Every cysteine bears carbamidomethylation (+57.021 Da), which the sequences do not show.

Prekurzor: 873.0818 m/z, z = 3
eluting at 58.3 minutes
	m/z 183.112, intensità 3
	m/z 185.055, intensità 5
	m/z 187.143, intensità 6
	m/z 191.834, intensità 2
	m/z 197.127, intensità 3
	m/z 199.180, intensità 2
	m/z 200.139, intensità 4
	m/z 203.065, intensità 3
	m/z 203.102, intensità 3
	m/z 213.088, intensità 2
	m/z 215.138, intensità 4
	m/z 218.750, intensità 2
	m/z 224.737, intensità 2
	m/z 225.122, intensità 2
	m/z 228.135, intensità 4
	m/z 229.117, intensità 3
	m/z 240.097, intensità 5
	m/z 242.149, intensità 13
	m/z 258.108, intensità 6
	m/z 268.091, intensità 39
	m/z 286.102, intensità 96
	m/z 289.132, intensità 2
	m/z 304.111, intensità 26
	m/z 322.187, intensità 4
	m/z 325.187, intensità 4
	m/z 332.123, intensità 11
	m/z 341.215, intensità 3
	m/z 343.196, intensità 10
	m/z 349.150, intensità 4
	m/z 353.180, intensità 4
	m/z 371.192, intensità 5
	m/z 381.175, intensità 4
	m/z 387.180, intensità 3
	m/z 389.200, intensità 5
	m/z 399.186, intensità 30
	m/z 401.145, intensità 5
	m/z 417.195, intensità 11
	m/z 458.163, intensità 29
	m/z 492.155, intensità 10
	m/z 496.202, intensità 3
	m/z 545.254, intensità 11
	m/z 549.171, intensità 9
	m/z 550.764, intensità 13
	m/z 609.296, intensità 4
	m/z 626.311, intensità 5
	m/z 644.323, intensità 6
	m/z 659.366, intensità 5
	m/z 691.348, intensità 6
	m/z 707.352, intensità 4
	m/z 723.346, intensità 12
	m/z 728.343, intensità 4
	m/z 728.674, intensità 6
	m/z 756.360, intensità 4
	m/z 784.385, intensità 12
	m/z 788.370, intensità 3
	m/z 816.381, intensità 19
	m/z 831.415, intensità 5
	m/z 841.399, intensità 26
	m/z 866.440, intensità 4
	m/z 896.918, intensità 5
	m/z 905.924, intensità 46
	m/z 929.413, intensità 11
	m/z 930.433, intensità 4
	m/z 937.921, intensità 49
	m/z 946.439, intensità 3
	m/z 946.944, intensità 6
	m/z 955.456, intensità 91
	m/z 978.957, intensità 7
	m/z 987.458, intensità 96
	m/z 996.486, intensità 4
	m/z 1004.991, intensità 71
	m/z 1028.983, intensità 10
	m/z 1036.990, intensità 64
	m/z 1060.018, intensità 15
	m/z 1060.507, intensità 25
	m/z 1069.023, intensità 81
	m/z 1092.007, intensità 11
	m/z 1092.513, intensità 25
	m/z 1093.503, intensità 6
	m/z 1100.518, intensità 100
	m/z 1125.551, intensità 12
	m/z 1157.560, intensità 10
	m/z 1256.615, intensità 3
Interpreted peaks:
ion	m/z
b3-H2O	286.10
y17(2+)	987.46
y17-CH4SO(2+)	955.46
y18-CH4SO(2+)	1004.99
y18(2+)	1036.99
y16(2+)	937.92
y16-CH4SO(2+)	905.92
b4-H2O	399.19
b3	304.11
y19-NH3(2+)	1092.51
y14(2+)	816.38
y14-CH4SO(2+)	784.39
y12(2+)	723.35
y9-H2O	1125.55
b4	417.20
b5	545.25
y16-NH3(2+)	929.41
y19-H2O(2+)	1092.01
TIQ internal	343.20
y20(2+)	1157.56
b6	644.32
y12-CH4SO(2+)	691.35
a4	389.20
b2-H2O	185.06
b6-H2O	626.31
TIQ-H2O internal	325.19
y2	322.19
IQV internal	341.22
b2	203.07
Potential peptides:
* DSTIQVVENGESSQGRFSVQM(ox)FR: fairly high
Modifications: oxidation on M21
Chemical formula: C109H173N33O40S
Calculated monoisotopic mass: 2616.2238 Da
Precursor mass error: -0.1 ppm
Explained intensity: 58%
Backbone bonds with an ion: 9 of 22
Protein match: Uromodulin (UMOD, P07911)
Residues: 532-554
Taxon: Homo sapiens

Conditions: Sample organism: Homo sapiens. The sample: material: urine; method: MStern blot, Q Exactive, 75 min gradient, DDA. The peptides result from digestion with trypsin. Fragmentation method: HCD.